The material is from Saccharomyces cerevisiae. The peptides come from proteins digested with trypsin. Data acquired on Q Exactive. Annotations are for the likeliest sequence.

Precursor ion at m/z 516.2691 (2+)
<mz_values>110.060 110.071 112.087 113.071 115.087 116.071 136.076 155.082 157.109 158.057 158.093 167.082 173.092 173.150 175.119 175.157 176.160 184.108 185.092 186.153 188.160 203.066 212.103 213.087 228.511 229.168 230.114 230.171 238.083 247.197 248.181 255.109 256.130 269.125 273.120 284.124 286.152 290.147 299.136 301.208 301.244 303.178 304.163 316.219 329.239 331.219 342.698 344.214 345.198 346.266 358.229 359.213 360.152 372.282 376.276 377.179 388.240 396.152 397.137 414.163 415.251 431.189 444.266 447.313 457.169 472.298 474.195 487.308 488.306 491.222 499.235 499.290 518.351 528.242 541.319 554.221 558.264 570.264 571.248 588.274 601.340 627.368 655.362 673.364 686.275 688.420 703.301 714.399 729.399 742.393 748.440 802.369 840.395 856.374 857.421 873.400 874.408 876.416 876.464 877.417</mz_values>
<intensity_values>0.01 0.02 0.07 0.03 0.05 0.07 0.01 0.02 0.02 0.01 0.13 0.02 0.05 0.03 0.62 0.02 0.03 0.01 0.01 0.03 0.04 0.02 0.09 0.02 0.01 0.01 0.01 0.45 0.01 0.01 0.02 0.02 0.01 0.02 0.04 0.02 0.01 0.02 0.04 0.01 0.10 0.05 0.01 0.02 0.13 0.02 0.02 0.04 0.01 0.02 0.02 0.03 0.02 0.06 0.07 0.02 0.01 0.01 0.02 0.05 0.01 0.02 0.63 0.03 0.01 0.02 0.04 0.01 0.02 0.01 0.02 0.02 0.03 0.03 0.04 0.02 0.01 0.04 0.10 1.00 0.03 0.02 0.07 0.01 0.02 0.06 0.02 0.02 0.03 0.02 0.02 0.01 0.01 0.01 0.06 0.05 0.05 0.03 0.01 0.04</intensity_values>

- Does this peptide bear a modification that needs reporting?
  Yes, the peptide has a TMT 6/10/11-plex tag on the N-terminus.

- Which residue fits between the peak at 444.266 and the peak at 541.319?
  The distance between the peaks is 97.053, which fits the residue mass of proline (P), 97.053.

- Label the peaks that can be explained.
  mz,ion
175.119,y1
290.147,y2
377.179,y3
491.222,y4
588.274,y5
703.301,y6
329.239,b1
444.266,b2
541.319,b3
655.362,b4
742.393,b5
857.421,b6
157.109,y1-H2O
158.093,y1-NH3
273.120,y2-NH3
360.152,y3-NH3
474.195,y4-NH3
570.264,y5-H2O
571.248,y5-NH3
686.275,y6-NH3
840.395,b6-NH3
301.244,a1
627.368,a4
714.399,a5
184.108,int. PN-CO
185.092,int. DP-CO
203.066,int. SD
212.103,int. PN
213.087,int. DP
299.136,int. PNS
414.163,int. DPNS
112.087,immonium R-NH3
230.171,tag ion

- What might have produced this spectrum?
  [TMT6plex]-VDPNSDR 0.99

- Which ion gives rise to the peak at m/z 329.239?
  That's b1 at m/z 329.239, in other words the first residue (V), charge 1+.

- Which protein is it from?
  Homocitrate dehydratase, mitochondrial (ACO2, P39533), residues 562 to 568.